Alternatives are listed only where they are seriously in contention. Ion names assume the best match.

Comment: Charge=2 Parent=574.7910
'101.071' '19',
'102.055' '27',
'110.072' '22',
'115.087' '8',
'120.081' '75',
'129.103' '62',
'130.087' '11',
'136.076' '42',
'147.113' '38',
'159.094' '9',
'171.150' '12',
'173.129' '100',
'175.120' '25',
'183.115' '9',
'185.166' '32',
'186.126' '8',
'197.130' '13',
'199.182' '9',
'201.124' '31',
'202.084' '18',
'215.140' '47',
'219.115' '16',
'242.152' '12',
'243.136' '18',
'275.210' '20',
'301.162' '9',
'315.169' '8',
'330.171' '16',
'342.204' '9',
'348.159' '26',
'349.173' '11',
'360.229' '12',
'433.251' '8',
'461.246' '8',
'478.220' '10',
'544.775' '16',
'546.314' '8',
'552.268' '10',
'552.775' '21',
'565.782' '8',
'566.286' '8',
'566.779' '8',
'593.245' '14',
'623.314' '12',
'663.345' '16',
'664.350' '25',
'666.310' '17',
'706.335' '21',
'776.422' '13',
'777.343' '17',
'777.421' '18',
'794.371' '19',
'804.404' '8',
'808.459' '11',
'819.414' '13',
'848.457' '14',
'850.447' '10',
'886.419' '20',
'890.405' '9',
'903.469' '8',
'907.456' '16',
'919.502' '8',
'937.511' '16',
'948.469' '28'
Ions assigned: 147.113 -> y1, 349.173 -> y3, 478.220 -> y4, 593.245 -> y5, 706.335 -> y6, 819.414 -> y7, 948.469 -> y8, 201.124 -> b2, 330.171 -> b3, 129.103 -> y1-H2O, 130.087 -> y1-NH3, 183.115 -> b2-H2O, 173.129 -> a2, 565.782 -> prec-H2O^2, 566.286 -> prec-NH3^2, 342.204 -> int. LID, 102.055 -> imm(E)
First choice: SIELIDESDK
Match probability: 0.99
Modified residues: none | Theoretical neutral mass: 1147.5608 Da | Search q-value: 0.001 | Protein match: Altered inheritance of mitochondria protein 24, mitochondrial (AIM24, P47127) | Protein positions: 212-221 | Protein's organism: Saccharomyces cerevisiae | Observed mass: 1147.567 Da | Order taken from the database: S1-I2, S8-D9

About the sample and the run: Source organism: Saccharomyces cerevisiae. Sample details: material: mitochondria; genotype: fmp40 deletion; method: Orbitrap Exploris 480, DDA positive mode. The digesting enzyme was trypsin. Fragmentation was carried out by HCD.